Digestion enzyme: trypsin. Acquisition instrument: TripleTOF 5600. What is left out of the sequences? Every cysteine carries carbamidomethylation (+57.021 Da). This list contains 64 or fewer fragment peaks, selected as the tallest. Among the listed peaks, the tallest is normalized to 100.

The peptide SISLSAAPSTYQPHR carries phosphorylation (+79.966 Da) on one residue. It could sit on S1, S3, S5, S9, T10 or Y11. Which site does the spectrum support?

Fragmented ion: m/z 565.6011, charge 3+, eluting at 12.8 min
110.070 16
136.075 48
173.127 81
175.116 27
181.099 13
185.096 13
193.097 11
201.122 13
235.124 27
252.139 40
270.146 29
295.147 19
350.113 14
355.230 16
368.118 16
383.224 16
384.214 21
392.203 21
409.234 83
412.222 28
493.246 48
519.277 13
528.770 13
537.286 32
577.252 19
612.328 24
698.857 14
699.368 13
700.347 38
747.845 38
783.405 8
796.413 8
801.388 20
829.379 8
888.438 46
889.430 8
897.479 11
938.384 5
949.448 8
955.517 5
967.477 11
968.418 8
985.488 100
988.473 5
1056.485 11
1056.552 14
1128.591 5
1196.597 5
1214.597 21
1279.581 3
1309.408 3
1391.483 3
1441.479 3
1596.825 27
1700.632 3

S3, not S1, is consistent with b2 at 201.122 and y13^2+ at 747.845. Checked against b3 at 368.118 and y11 at 1214.597: S3 fits, no fit for S5. The observation of y8^2+ at 493.246, y7 at 888.438 and y8 at 985.488 is consistent with S3 and inconsistent with S9. The peptide is SIS[Phospho]LSAAPSTYQPHR, with the modification on S3.

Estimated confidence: 0.95
Fragment annotation:
  110.070 imm H
  136.075 imm Y
  173.127 a2
  175.116 y1
  201.122 b2
  270.146 b3-98
  295.147 y2-17
  350.113 b3-18
  368.118 b3
  383.224 b4-98
  392.203 y3-17
  409.234 y3
  493.246 y8^2+
  519.277 y4-18
  528.770 y9^2+
  537.286 y4
  612.328 b7-98
  698.857 y13-98^2+
  700.347 y5
  747.845 y13^2+
  783.405 y6-18
  796.413 b9-98
  801.388 y6
  888.438 y7
  897.479 b10-98
  967.477 y8-18
  985.488 y8
  1196.597 y11-18
  1214.597 y11